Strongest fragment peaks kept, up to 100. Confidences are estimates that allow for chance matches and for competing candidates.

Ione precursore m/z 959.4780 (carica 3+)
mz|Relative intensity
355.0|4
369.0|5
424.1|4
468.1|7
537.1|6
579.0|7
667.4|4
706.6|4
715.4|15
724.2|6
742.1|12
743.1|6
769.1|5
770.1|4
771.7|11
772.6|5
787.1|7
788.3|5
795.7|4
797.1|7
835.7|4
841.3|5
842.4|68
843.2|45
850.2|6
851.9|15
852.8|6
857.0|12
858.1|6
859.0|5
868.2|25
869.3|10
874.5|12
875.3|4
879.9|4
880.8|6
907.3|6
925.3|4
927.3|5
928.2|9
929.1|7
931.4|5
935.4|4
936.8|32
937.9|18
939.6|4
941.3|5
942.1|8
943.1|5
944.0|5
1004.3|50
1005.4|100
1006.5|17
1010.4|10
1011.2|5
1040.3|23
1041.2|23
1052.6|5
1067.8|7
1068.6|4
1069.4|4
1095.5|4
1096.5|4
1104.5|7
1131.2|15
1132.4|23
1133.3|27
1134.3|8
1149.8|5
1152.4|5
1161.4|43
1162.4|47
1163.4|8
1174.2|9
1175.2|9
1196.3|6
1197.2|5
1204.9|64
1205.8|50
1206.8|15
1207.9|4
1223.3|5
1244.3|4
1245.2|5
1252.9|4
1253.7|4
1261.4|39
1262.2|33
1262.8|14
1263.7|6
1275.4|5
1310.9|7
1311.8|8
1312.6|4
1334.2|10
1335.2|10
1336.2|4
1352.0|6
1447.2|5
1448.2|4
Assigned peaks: y4 at 579.0; y5 at 742.1; y6 at 857.0; y7 at 1004.3; y9 at 1174.2; y10 at 1334.2; y18(2+) at 1040.3; y19(2+) at 1104.5; y20(2+) at 1133.3; y21(2+) at 1161.4; y22(2+) at 1204.9; y23(2+) at 1261.4; y24(3+) at 874.5; b4 at 355.0; b5 at 468.1; b9 at 797.1; b10 at 868.2; b16(2+) at 715.4; b17(2+) at 771.7; b18(2+) at 851.9; b20(2+) at 936.8; b21(2+) at 1010.4; b22(2+) at 1067.8; b6-18 at 537.1; y17(2+) or b12-17 at 1005.4; y5 iso1 at 743.1; y6 iso1 at 858.1; b10 iso1 at 869.3; y10 iso1 at 1335.2
Call: VGVVLSGGQAPGGHNVIC(+57.02)GIFDYFQER (prob. 0.99)
PTMs: carbamidomethylation on C18 | Molecular formula: C128H194N36O38S | Theoretical neutral mass: 2875.4075 Da | Explained intensity: 46% | Cleavages seen: 15 of 26 | Measured neutral mass: 2875.412 Da | Residues whose order the peaks leave open: V1-V3, P11-V16, G19-I20, F24-R27

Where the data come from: Protease used: trypsin. The data were collected using CID fragmentation. Fragment masses are of low resolution, good to about 0.5 m/z.